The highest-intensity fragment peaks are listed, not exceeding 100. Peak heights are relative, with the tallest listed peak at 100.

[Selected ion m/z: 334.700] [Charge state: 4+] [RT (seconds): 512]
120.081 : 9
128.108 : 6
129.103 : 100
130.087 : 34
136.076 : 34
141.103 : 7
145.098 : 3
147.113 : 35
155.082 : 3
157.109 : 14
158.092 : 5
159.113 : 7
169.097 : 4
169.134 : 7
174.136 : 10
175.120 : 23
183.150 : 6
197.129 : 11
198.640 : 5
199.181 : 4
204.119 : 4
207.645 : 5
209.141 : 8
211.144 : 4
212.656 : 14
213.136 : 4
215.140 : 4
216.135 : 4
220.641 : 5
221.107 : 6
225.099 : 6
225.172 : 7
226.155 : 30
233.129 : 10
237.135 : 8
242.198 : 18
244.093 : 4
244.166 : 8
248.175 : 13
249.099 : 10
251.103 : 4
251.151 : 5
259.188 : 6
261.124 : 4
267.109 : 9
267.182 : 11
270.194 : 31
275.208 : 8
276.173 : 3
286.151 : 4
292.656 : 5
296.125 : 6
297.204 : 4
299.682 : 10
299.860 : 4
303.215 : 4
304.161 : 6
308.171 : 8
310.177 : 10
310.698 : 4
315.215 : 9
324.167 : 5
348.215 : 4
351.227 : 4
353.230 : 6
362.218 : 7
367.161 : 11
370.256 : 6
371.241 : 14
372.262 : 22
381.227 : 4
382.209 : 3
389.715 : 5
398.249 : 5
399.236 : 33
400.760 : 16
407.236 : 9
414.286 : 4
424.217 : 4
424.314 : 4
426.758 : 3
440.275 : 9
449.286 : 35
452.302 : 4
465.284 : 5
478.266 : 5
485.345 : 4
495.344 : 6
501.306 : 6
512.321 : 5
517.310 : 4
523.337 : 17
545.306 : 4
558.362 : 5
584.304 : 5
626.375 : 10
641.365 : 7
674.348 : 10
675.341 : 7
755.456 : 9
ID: RLEIEHSVPKK - secure, 99%
Mods: none; Elemental formula: C59H102N18O17; Calculated mass: 1334.7670 Da; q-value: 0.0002; From protein: Insulin-like growth factor 2 mRNA-binding protein 1 (IGF2BP1, Q9NZI8); Organism: Homo sapiens
Assigned peaks: 129.103: y1-H2O, 130.087: y1-NH3, 147.113: y1, 242.198: a2, 270.194: b2, 275.208: y2, 324.167: internal HSV, 348.215: y6++, 371.241: a3, 372.262: y3, 381.227: b3-H2O, 382.209: b3-NH3, 389.715: b6++, 399.236: b3, 512.321: b4, 558.362: y5, 641.365: b5

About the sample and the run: Taxon: Homo sapiens. Sample conditions: strain: HEK293T; material: cells; genotype: Flag-YAP with HA-TAK1 overexpression; extract: anti-Flag immunoprecipitate (YAP). enzyme=trypsin. Instrument and fragmentation method: LTQ Orbitrap Elite, HCD.